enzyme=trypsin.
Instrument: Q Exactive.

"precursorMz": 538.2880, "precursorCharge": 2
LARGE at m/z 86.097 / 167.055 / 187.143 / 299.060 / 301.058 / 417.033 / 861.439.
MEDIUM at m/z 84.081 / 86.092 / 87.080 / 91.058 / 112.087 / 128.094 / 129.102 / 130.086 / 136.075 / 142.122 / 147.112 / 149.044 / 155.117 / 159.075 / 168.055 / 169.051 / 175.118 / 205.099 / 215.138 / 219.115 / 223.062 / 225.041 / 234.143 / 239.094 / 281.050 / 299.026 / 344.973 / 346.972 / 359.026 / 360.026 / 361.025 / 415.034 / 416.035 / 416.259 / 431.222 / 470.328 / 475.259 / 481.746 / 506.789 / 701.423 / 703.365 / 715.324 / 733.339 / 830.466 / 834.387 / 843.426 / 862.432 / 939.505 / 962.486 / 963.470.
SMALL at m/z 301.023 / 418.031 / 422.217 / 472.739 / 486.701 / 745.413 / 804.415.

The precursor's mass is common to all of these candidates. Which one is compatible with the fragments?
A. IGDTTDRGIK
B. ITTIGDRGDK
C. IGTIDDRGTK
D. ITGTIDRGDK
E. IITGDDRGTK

D (ITGTIDRGDK).

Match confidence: 99%
Assignments: {"y1": 147.11, "y4": 475.26, "y6": 703.37, "y7": 804.42, "y8": 861.44, "y8++": 431.22, "y9": 962.49, "y9++": 481.75, "b2": 215.14, "y1-H2O": 129.10, "y1-NH3": 130.09, "y8-H2O": 843.43, "y8-H2O++": 422.22, "y9-H2O++": 472.74, "a2": 187.14, "immonium K-NH3": 84.08, "immonium L/I": 86.10, "immonium R-NH3": 112.09}